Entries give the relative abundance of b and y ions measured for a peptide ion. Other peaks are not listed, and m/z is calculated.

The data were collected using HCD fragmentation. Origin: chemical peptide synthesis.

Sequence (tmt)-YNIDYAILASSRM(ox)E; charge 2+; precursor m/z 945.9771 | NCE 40
-----
* (148.060,0.03) y1
* (295.096,0.05) y2
* (393.234,0.57) b1
* (507.276,0.69) b2
* (620.361,0.18) b3
* (696.298,0.02) y6
* (735.387,1.00) b4
* (798.933,0.08) b12++
* (809.382,0.01) y7
* (898.451,0.35) b5
* (969.488,0.61) b6
* (1082.572,0.32) b7
* (1195.656,0.10) b8
* (1266.693,0.05) b9
* (1440.757,0.01) b11
-----

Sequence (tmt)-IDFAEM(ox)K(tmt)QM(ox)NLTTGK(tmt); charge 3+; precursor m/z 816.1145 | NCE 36
-----
* (343.254,0.39) b1
* (376.276,0.15) y1
* (433.297,0.37) y2
* (458.281,1.00) b2
* (534.345,0.43) y3
* (605.350,0.21) b3
* (635.393,0.56) y4
* (655.365,0.08) b7++
* (676.387,0.23) b4
* (719.394,0.15) b8++
* (747.939,0.08) y9++
* (748.477,0.28) y5
* (792.912,0.03) b9++
* (805.429,0.34) b5
* (821.457,0.03) y10++
* (849.933,0.04) b10++
* (862.520,0.28) y6
* (906.475,0.06) b11++
* (921.497,0.04) y12++
* (952.465,0.04) b6
* (956.999,0.02) b12++
* (995.031,0.05) y13++
* (1009.555,0.06) y7
* (1052.545,0.04) y14++
* (1137.614,0.10) y8
-----

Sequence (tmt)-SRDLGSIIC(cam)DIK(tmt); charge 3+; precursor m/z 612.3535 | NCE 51
-----
* (237.155,0.14) b2++
* (294.669,0.55) b3++
* (317.202,0.14) b1
* (351.211,0.04) b4++
* (376.276,1.00) y1
* (379.722,0.18) b5++
* (423.238,0.41) b6++
* (473.303,0.14) b2
* (479.780,0.08) b7++
* (489.360,0.70) y2
* (536.322,0.03) b8++
* (588.330,0.18) b3
* (604.387,0.21) y3
* (673.850,0.04) b10++
* (701.414,0.03) b4
* (758.436,0.17) b5
* (764.417,0.21) y4
* (845.468,0.32) b6
* (877.501,0.04) y5
* (958.552,0.07) b7
* (1071.636,0.03) b8
* (1346.694,0.03) b10
-----

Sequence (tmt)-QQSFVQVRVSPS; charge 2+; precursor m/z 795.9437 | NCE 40
-----
* (203.103,0.63) y2
* (290.135,0.15) y3
* (358.229,0.91) b1
* (486.287,0.46) b2
* (545.304,0.24) y5
* (553.304,0.05) y10++
* (573.319,0.48) b3
* (601.846,0.30) b8++
* (617.333,0.03) y11++
* (644.373,0.12) y6
* (651.380,0.03) b9++
* (694.896,0.04) b10++
* (720.388,1.00) b4
* (772.431,0.13) y7
* (819.456,0.74) b5
* (871.500,0.11) y8
* (947.515,0.61) b6
* (1018.568,0.19) y9
* (1046.583,0.16) b7
* (1105.600,0.22) y10
* (1233.659,0.21) y11
-----

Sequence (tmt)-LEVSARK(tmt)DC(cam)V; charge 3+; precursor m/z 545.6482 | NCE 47
-----
* (278.117,0.06) y2
* (343.254,0.44) b1
* (443.271,0.08) b6++
* (472.297,1.00) b2
* (532.790,0.05) y7++
* (571.365,0.32) b3
* (582.324,0.05) y8++
* (646.845,0.06) y9++
* (658.397,0.23) b4
* (729.434,0.11) b5
* (750.402,0.10) y4
* (885.536,0.06) b6
* (1064.572,0.02) y7
-----

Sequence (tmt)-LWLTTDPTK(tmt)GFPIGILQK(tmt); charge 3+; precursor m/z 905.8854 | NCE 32
-----
* (343.254,0.21) b1
* (376.276,0.11) y1
* (504.334,0.05) y2
* (529.334,0.11) b2
* (617.418,0.08) y3
* (642.418,0.08) b3
* (757.953,0.05) b9++
* (786.464,0.05) b10++
* (787.524,0.11) y5
* (859.998,0.21) b11++
* (879.058,1.00) y12++
* (959.540,0.47) b6
* (965.066,0.05) b13++
* (997.661,0.18) y7
* (1037.619,0.05) y15++
* (1094.161,0.08) y16++
* (1187.201,0.05) y17++
-----

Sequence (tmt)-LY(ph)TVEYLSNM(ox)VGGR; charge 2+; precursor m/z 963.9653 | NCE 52
-----
* (175.119,0.59) y1
* (232.140,0.12) y2
* (289.162,0.28) y3
* (343.254,1.00) b1
* (388.230,0.21) y4
* (586.284,0.50) b2
* (687.332,0.38) b3
* (786.400,0.25) b4
* (915.443,0.39) b5
* (1078.506,0.04) b6
-----

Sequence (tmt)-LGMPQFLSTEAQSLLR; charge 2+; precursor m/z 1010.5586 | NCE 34
-----
* (175.119,0.23) y1
* (288.203,0.04) y2
* (343.254,0.36) b1
* (400.276,0.54) b2
* (401.287,0.07) y3
* (488.319,0.04) y4
* (531.316,1.00) b3
* (616.378,0.03) y5
* (687.415,0.21) y6
* (745.404,0.06) y13++
* (756.428,0.15) b5
* (810.924,0.02) y14++
* (816.457,0.06) y7
* (903.496,0.18) b6
* (917.505,0.07) y8
* (1004.537,0.22) y9
* (1016.580,0.19) b7
* (1103.612,0.06) b8
* (1117.621,0.13) y10
* (1264.690,0.16) y11
* (1333.702,0.10) b10
* (1392.748,0.04) y12
* (1404.740,0.04) b11
* (1489.801,0.80) y13
* (1532.798,0.02) b12
* (1620.841,0.04) y14
* (1677.863,0.16) y15
* (1845.998,0.02) b15
-----

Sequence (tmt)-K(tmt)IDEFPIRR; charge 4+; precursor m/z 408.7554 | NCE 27
-----
* (175.119,0.16) y1
* (271.182,0.11) y4++
* (294.218,0.04) b1++
* (331.220,0.02) y2
* (344.716,0.71) y5++
* (350.760,0.03) b2++
* (408.273,0.80) b3++
* (444.304,0.02) y3
* (466.751,0.02) y7++
* (472.794,1.00) b4++
* (486.634,0.15) b8+++
* (523.293,0.04) y8++
* (541.357,0.06) y4
* (546.329,0.20) b5++
* (594.855,0.01) b6++
* (651.397,0.02) b7++
-----

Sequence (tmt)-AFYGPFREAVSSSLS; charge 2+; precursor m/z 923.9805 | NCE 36
-----
* (219.134,0.14) y2
* (301.207,1.00) b1
* (306.166,0.02) y3
* (448.276,0.74) b2
* (480.230,0.01) y5
* (534.795,0.19) b7++
* (579.298,0.02) y6
* (590.304,0.03) y11++
* (599.316,0.18) b8++
* (611.339,0.52) b3
* (634.835,0.26) b9++
* (668.361,0.46) b4
* (684.369,0.27) b10++
* (727.885,0.26) b11++
* (765.413,0.02) b5
* (771.401,0.35) b12++
* (814.917,0.74) b13++
* (871.459,0.25) b14++
* (912.482,0.17) b6
* (935.479,0.04) y9
* (1179.600,0.11) y11
* (1197.625,0.02) b8
* (1236.622,0.21) y12
* (1268.662,0.02) b9
* (1367.731,0.03) b10
* (1399.685,0.16) y13
* (1454.763,0.02) b11
* (1546.754,0.10) y14
-----

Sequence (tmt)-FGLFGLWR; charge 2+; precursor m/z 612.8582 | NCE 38
-----
* (175.119,1.00) y1
* (361.198,0.10) y2
* (377.239,0.25) b1
* (434.260,0.19) b2
* (474.282,0.02) y3
* (531.304,0.11) y4
* (547.344,0.36) b3
* (678.372,0.12) y5
* (694.413,0.18) b4
* (751.434,0.72) b5
* (791.456,0.05) y6
* (848.478,0.31) y7
* (864.518,0.47) b6
* (1050.597,0.09) b7
-----

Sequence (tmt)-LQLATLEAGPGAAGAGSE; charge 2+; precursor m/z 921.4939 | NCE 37
-----
* (148.060,0.20) y1
* (235.092,0.21) y2
* (292.114,0.13) y3
* (343.254,0.25) b1
* (363.151,0.03) y4
* (420.173,0.09) y5
* (471.313,0.46) b2
* (491.210,0.10) y6
* (562.247,0.01) y7
* (584.397,0.47) b3
* (655.434,0.75) b4
* (716.321,0.15) y9
* (756.482,0.90) b5
* (773.342,0.07) y10
* (844.380,0.01) y11
* (869.566,0.55) b6
* (998.608,1.00) b7
* (1069.646,0.63) b8
* (1126.667,0.80) b9
* (1223.720,0.01) b10
* (1280.741,0.08) b11
* (1351.778,0.07) b12
* (1422.815,0.02) b13
-----

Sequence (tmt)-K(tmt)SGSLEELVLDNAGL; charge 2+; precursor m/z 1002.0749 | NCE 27
-----
* (260.160,0.05) y3
* (374.203,0.03) y4
* (489.230,0.05) y5
* (587.428,0.05) b1
* (595.345,0.15) b7++
* (602.314,0.15) y6
* (651.887,0.31) b8++
* (701.421,0.70) b9++
* (757.963,0.35) b10++
* (814.467,0.04) y8
* (815.477,1.00) b11++
* (818.514,0.03) b4
* (872.498,0.58) b12++
* (908.017,0.87) b13++
* (931.598,0.04) b5
* (936.528,0.35) b14++
* (1060.640,0.07) b6
* (1189.683,0.07) b7
* (1302.767,0.08) b8
* (1401.835,0.16) b9
* (1514.919,0.05) b10
* (1629.946,0.03) b11
-----